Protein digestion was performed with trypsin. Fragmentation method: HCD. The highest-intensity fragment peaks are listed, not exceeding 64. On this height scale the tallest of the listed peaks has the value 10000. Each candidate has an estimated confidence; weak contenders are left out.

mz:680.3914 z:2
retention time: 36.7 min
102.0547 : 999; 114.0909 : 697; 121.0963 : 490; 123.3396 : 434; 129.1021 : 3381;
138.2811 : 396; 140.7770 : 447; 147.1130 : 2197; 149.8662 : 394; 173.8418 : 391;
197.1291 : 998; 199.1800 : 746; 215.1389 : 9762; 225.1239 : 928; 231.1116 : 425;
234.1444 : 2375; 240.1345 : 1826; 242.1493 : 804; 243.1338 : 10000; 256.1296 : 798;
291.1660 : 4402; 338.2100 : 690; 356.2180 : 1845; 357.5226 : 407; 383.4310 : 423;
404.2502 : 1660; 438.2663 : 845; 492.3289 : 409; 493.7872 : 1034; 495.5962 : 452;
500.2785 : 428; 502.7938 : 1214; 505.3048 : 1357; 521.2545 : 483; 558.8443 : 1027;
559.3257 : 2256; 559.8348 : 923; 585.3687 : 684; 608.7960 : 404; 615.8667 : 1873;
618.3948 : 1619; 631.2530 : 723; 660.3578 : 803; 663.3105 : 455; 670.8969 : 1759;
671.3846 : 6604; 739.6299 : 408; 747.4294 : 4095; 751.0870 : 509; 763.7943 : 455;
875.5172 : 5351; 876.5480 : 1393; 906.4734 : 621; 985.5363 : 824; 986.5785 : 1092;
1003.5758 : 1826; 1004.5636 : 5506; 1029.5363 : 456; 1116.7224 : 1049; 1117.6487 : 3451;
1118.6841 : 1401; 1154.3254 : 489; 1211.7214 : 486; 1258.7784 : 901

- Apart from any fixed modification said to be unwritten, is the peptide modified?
  Yes. What should be reported: deamidation on Q4.

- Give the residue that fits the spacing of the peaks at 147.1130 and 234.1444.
  The gap amounts to 87.0314; the matching residue is serine (S) at residue mass 87.0320.

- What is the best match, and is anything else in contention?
  ELIQ(+0.98)KELTIGSK, probability 99%

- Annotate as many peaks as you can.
  102.05 a1 | 129.10 y1-18 | 147.11 y1 | 215.14 a2 | 225.12 b2-18 | 234.14 y2 | 243.13 b2 | 291.17 y3 | 338.21 b3-18 | 356.22 b3 | 404.25 y4 | 438.27 y8^2+ | 505.30 y5 | 559.33 y10^2+ | 615.87 y11^2+ | 671.38 precursor-18^2+ | 747.43 y7 | 875.52 y8 | 1004.56 y9 | 1117.65 y10

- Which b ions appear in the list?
  b2 and b3.

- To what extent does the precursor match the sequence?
  Theoretical m/z 680.3901; mass error +1.9 ppm.